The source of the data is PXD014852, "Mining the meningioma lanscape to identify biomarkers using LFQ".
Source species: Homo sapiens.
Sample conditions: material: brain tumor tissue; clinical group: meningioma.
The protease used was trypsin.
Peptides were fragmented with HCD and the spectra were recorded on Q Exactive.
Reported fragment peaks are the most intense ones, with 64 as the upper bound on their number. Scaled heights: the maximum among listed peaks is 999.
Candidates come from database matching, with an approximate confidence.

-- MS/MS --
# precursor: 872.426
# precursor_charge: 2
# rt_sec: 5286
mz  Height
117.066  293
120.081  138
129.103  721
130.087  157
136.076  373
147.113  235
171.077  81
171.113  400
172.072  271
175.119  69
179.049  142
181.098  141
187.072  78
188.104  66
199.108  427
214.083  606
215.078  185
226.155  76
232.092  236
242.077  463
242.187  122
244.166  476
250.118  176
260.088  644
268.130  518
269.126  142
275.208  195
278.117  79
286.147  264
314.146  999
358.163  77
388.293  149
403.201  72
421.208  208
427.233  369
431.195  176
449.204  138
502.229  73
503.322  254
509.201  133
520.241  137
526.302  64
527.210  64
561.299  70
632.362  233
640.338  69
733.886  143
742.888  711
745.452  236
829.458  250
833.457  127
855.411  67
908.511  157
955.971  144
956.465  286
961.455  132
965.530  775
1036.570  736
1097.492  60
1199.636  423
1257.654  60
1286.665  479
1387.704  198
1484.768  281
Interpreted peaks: y1 147.113, y2 275.208, y3 388.293, y4 503.322, y5 632.362, y6 745.452, y7 908.511, y8 965.530, y9 1036.570, y10 1199.636, y11 1286.665, y12 1387.704, y13 1484.768, y13^2 742.888, b2 260.088, y1-H2O 129.103, y1-NH3 130.087, y13-H2O^2 733.886, b2-H2O 242.077, b5-H2O 527.210, a1 117.066, a2 232.092, int PT-CO 171.113, int PT-H2O 181.098, int PT 199.108, int LK 242.187, int IED 358.163, int PTSY 449.204, int PTSYA 520.241, Y immonium 136.076
Candidates, best first:
- (cam)-SDPTSYAGYIEDLKK, likely, 70%